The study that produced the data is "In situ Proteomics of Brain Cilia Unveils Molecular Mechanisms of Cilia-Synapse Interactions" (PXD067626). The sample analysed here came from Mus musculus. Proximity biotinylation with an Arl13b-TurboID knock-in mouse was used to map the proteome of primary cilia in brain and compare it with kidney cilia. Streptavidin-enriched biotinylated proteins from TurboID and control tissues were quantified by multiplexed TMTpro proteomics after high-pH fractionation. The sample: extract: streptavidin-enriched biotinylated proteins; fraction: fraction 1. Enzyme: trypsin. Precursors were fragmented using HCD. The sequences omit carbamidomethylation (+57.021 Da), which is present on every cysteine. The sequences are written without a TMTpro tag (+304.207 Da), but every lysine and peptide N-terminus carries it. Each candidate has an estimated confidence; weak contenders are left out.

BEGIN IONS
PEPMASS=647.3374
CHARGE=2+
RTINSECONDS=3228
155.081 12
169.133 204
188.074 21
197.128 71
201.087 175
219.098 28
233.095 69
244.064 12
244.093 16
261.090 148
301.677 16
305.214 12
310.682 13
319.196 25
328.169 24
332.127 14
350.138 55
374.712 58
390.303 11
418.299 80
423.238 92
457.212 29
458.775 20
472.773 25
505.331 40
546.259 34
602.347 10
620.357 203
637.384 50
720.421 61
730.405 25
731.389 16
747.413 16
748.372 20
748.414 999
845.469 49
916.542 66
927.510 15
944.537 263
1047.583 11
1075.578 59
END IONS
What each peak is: 169.13 (internal PV-CO); 197.13 (internal PV); 201.09 (y2-H2O); 219.10 (y2); 233.10 (internal ME-CO); 244.09 (internal DQ); 261.09 (internal ME); 305.21 (cleaved tag); 328.17 (internal PVM); 332.13 (y3-H2O); 350.14 (y3); 390.30 (a1); 418.30 (b1); 457.21 (internal PVME); 505.33 (b2); 546.26 (y5); 602.35 (b3-H2O); 620.36 (b3); 720.42 (a4); 730.41 (b4-H2O); 731.39 (b4-NH3); 748.41 (b4); 845.47 (b5); 916.54 (a6); 927.51 (b6-NH3); 944.54 (b6); 1047.58 (a7); 1075.58 (b7)
Best hit: LSDQPVMEA
P(correct): 99%
Modified residues: only the fixed ones
Calculated monoisotopic mass: 1292.6607 Da
Intensity explained: 88%
Bond coverage: 7 of 8
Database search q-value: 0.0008
Species: Mus musculus
Observed mass: 1292.660 Da